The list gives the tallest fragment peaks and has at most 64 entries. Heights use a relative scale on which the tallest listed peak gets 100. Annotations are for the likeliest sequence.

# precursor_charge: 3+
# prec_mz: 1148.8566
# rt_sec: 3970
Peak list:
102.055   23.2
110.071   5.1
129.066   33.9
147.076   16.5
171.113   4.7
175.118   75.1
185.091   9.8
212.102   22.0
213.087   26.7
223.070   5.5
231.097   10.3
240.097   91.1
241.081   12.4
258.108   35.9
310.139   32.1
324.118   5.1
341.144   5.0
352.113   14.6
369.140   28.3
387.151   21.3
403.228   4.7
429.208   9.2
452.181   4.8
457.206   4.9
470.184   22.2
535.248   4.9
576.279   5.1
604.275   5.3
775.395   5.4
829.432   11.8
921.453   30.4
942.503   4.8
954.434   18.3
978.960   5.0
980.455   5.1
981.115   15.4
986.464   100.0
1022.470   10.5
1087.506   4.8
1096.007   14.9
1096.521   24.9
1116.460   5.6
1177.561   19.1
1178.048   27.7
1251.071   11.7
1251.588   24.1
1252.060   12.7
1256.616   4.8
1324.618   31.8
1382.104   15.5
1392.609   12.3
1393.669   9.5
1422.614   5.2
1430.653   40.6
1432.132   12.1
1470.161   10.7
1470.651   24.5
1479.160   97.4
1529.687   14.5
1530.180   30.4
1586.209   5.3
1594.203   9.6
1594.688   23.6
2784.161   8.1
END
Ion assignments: 102.055 a1+, 110.071 Imm-H, 175.118 y1+, 185.091 int(PD-CO), 213.087 int(PD), 231.097 int(ET), 240.097 b2-H2O+, 241.081 b2-NH3+, 258.108 b2+, 310.139 int(PPD), 369.140 b3-H2O+, 387.151 b3+, 403.228 y3+, 452.181 int(HNAE), 457.206 int(PPDF), 470.184 b4-H2O+, 604.275 int(PPDFF), 775.395 y13++, 829.432 y7+, 921.453 y15++, 942.503 y8+, 978.960 y16++, 1022.470 y17++, 1087.506 y18-NH3++, 1096.007 y18++, 1177.561 y19++, 1251.071 y20++, 1256.616 y11+, 1324.618 y21++, 1382.104 y22++, 1393.669 y12+, 1430.653 y23++, 1470.161 y24-H2O++, 1470.651 y24-NH3++, 1479.160 y24++, 1529.687 y25++, 1530.180 y25++ M+1, 1594.203 y26++
Proposed peptide: EQETPPDFFYFSDYERHNAEIAAFHLDR
Posterior probability: 99%
PTMs: none
Molecular formula: C157H214N40O49
Calculated monoisotopic mass: 3443.5483 Da
Precursor error: -0.1 ppm
Backbone bonds with an ion: 19 of 27
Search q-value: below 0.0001
Source protein: Extracellular serine/threonine protein kinase FAM20C (FAM20C, Q8IXL6)
Taxon: Homo sapiens
Observed mass: 3443.548 Da

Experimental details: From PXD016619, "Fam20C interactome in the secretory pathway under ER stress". The sample was prepared from Homo sapiens. Sample details: strain: HepG2; material: cells; genotype: FLAG-tagged Fam20C overexpression; extract: anti-FLAG immunoprecipitation, in-gel digest. The sample was digested using trypsin. Data were collected with HCD fragmentation on Q Exactive.